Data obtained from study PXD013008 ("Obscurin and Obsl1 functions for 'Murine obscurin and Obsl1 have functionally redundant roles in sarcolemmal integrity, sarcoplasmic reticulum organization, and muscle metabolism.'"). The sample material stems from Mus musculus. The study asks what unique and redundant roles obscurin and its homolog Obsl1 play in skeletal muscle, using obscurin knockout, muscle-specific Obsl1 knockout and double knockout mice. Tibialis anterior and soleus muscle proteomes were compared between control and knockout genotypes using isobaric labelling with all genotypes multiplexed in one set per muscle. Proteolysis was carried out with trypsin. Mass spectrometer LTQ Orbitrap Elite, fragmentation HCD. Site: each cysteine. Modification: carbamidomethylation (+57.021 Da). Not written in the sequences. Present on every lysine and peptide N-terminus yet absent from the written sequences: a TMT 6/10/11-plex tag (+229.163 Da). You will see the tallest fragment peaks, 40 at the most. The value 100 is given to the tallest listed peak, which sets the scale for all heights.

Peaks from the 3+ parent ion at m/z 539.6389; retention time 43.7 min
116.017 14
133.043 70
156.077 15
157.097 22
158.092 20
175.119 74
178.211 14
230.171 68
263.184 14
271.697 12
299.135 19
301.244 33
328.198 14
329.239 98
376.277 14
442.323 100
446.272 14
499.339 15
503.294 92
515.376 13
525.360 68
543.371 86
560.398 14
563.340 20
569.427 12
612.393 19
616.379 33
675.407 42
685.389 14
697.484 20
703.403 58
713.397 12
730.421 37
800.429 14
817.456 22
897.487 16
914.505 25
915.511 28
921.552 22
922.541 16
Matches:
  VLTCPSNLGTGLR: 0.99
Mods: only the fixed ones
Calculated monoisotopic mass: 1615.8919 Da
Intensity explained: 82%
Cleavages seen: 10 of 12
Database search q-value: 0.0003
Protein: Creatine kinase M-type (Ckm, P07310)
Precursor neutral mass: 1615.895 Da
Order taken from the database: T10-L12
Fragment assignments:
133.043,imm. C(cam)
158.092,y1-NH3+
175.119,y1+
230.171,tag ion
299.135,int. PSN
301.244,a1+
328.198,y3-NH3+
329.239,b1+
442.323,b2+
446.272,y4+
503.294,y5+
515.376,a3+
525.360,b3-H2O+
543.371,b3+
616.379,y6+
675.407,a4+
685.389,b4-H2O+
703.403,b4+
713.397,y7-NH3+
730.421,y7+
800.429,y8-NH3+
817.456,y8+
897.487,y9-NH3+
914.505,y9+
915.511,y9+ isotope